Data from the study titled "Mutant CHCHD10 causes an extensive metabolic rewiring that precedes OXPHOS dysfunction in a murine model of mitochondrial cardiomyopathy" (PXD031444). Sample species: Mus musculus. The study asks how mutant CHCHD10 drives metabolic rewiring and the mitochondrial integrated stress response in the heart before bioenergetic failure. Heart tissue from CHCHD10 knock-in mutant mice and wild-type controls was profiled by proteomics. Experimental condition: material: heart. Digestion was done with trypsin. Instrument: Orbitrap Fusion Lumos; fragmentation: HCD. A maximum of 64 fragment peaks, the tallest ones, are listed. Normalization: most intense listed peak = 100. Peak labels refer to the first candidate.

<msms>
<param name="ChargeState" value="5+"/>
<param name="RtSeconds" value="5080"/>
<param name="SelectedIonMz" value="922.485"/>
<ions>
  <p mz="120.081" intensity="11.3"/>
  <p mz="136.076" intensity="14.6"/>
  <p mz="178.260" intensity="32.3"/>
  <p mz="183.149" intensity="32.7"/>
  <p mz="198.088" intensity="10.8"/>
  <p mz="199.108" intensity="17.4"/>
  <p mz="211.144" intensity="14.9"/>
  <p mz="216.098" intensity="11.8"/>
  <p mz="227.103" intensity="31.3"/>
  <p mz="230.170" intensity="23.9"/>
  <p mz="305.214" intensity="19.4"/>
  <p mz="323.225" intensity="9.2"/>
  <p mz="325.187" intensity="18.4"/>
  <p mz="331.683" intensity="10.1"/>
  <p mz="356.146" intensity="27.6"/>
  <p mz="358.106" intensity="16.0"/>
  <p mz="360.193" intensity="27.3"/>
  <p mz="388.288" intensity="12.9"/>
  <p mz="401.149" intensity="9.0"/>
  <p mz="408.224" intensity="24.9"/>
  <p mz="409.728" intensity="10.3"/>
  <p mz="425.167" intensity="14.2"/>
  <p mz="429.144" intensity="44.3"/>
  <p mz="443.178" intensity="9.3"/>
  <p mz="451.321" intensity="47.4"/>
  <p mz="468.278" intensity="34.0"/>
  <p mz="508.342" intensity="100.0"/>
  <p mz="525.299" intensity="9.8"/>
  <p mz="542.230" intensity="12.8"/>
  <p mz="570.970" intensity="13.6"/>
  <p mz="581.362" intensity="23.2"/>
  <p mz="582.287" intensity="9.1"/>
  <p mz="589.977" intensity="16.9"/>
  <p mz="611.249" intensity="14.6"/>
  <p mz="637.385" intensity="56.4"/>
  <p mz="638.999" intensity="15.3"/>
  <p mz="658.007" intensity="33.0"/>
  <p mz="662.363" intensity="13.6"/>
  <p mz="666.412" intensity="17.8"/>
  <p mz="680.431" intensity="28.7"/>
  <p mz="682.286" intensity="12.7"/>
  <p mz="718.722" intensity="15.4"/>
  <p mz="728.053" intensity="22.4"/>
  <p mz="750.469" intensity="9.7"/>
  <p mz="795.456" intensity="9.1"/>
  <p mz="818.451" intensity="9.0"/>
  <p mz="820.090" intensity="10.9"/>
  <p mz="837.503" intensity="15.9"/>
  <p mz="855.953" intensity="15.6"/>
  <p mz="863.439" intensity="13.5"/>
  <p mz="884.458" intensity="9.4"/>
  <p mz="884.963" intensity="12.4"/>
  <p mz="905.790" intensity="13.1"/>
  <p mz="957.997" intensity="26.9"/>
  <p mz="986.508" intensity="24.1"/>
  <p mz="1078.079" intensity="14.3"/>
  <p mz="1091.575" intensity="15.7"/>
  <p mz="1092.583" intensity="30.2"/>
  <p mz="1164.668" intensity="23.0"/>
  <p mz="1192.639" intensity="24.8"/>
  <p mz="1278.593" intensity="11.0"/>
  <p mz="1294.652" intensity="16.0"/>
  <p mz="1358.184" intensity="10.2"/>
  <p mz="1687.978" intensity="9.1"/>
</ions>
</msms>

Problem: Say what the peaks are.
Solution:
120.081,Imm-F
136.076,Imm-Y
183.149,PI-CO internal
198.088,NT-H2O internal
199.108,PE-CO internal
211.144,PI internal
216.098,NT internal
227.103,PE internal
305.214,intact tag
325.187,PIN internal
331.683,b3++
356.146,PEE internal
360.193,b4++
409.728,b5++
443.178,PEES internal
451.321,y1+
468.278,b1+
508.342,y2+
525.299,b2+
570.970,b10+++
582.287,b8++
589.977,b11+++
637.385,y3+
638.999,b12+++
658.007,b13+++
662.363,b3+
728.053,b15+++
750.469,y4+
818.451,b5+
820.090,b17+++
837.503,y5+
855.953,b10++
884.458,b11++
884.963,b11++ isotope
905.790,b19+++
957.997,b12++
986.508,b13++
1091.575,b15++
1192.639,y8+
1278.593,b9+
1358.184,b19++

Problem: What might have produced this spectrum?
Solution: [TMTpro]-YGHGVSEEDK[TMTpro]GFGPIFEEQPINTIYPEESLEGK[TMTpro] (confidence 90%)

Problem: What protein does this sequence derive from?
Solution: Contactin-1 (Cntn1, P12960), residues 28 to 60.

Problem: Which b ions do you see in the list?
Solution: b1, b2, b3, b4, b5, b8, b9, b10, b11, b12, b13, b15, b17 and b19.

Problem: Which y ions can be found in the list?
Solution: y1, y2, y3, y4, y5 and y8.

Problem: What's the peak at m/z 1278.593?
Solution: The peak at m/z 1278.593 comes from b9+, that is, the first 9 residues (YGHGVSEED), charge 1+.